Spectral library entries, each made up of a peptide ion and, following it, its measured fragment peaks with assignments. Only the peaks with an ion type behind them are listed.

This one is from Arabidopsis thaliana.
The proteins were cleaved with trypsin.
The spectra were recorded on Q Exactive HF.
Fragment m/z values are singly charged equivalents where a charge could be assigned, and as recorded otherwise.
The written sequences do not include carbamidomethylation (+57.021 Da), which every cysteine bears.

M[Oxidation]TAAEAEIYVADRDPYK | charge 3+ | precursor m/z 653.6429
- 1811.874 | 247 y16
- 1793.881 | 211 y16-H2O
- 1710.832 | 999 y15
- 1639.796 | 980 y14
- 1568.756 | 589 y13
- 1550.750 | 139 y13-H2O
- 1534.680 | 93 b14-H2O
- 1439.718 | 718 y12
- 1368.679 | 235 y11
- 1239.640 | 278 y10
- 1126.552 | 634 y9
- 963.486 | 391 y8
- 864.421 | 404 y7
- 847.402 | 74 y7-NH3
- 793.383 | 132 y6
- 678.357 | 199 y5
- 632.313 | 57 precursor-CH4SO 3+
- 407.229 | 876 y3
- 401.168 | 111 int AEAE
- 330.132 | 68 int EAE
- 320.128 | 138 b3
- 310.176 | 125 y2
- 302.118 | 78 b3-H2O
- 272.124 | 129 int AAE
- 261.124 | 70 int PY
- 254.114 | 79 int AAE-H2O
- 249.090 | 543 b2
- 244.130 | 60 int TAA
- 243.133 | 63 int EI
- 233.128 | 85 int PY-CO
- 231.079 | 86 b2-H2O
- 226.119 | 61 int TAA-H2O
- 221.096 | 215 a2
- 201.087 | 148 int AE
- 185.092 | 81 b2-CH4SO
- 183.076 | 69 int AE-H2O
- 147.113 | 186 y1
- 136.076 | 532 Imm-Y
Conf.: 99%

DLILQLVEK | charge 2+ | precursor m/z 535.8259
- 842.534 | 341 y7
- 729.450 | 621 y6
- 616.366 | 209 y5
- 599.342 | 62 y5-NH3
- 598.353 | 30 y5-H2O
- 583.342 | 33 b5
- 488.308 | 109 y4
- 470.262 | 21 int QLVE
- 468.317 | 41 int LILQ
- 454.305 | 47 int LQLV
- 421.771 | 22 y7 2+
- 375.223 | 97 y3
- 365.228 | 13 y6 2+
- 355.233 | 187 int ILQ
- 342.202 | 163 b3
- 341.219 | 12 int QLV
- 324.191 | 12 b3-H2O
- 276.155 | 82 y2
- 258.144 | 52 y2-H2O
- 242.150 | 101 int LQ
- 229.118 | 631 b2
- 227.175 | 66 int LI
- 201.123 | 999 a2
- 199.180 | 110 int LI-CO
- 147.113 | 74 y1
- 130.086 | 28 y1-NH3
- 129.102 | 52 y1-H2O
- 101.071 | 29 Imm-Q
- 88.040 | 31 a1
- 86.097 | 583 Imm-L/I
- 84.082 | 31 Imm-K-NH3
Conf.: 99%